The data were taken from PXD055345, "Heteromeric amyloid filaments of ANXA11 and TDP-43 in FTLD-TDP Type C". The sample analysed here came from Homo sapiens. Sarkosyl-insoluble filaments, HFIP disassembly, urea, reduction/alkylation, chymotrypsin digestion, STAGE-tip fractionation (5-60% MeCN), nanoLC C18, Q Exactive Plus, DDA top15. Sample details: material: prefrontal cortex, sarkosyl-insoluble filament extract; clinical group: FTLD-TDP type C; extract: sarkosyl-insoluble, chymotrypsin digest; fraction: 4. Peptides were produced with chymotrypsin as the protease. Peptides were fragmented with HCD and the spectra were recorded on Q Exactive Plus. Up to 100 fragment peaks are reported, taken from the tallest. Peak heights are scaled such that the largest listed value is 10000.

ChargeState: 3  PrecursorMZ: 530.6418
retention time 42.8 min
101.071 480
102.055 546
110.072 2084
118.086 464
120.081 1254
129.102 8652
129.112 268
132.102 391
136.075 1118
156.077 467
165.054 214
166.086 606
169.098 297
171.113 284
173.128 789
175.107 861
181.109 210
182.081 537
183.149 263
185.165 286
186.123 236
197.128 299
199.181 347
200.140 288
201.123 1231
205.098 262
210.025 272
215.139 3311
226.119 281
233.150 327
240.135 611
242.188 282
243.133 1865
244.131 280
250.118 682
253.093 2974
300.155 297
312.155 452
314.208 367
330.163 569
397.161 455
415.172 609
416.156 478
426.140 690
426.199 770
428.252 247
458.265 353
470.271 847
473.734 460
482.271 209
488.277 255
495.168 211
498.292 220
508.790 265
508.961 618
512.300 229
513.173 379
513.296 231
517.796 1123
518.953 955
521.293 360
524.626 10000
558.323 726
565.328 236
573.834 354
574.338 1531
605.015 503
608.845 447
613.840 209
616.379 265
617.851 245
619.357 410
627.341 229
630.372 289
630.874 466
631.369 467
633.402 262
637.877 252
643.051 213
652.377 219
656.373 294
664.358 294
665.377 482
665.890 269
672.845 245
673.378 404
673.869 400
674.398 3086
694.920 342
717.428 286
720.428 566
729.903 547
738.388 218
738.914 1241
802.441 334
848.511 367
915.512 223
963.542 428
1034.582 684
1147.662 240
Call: LESLIADKSGSKKTL
Reliability: 0.99
PTMs: none; Neutral mass: 1588.904 Da; Cleavage: one end was not made by the enzyme; Order taken from the database: G10-K13
Peak annotations: a2 at 215.14; y13²⁺ at 674.40; b2 at 243.13; y11²⁺ at 574.34; y14²⁺ at 738.91; y10²⁺ at 517.80; y10 at 1034.58; b3 at 330.16; y7 at 720.43; b14²⁺ at 729.90; imm. E at 102.06; y13-H2O²⁺ at 665.38; y12²⁺ at 630.87; b3-H2O at 312.16; y9 at 963.54; y1 at 132.10; int. SLI at 314.21; y8 at 848.51; y2 at 233.15; int. IAD at 300.16; y13-NH3²⁺ at 665.89; y6-NH3 at 616.38; y10-H2O²⁺ at 508.79; y6 at 633.40; int. IADK at 428.25; y11 at 1147.66; y11-H2O²⁺ at 565.33; y9²⁺ at 482.27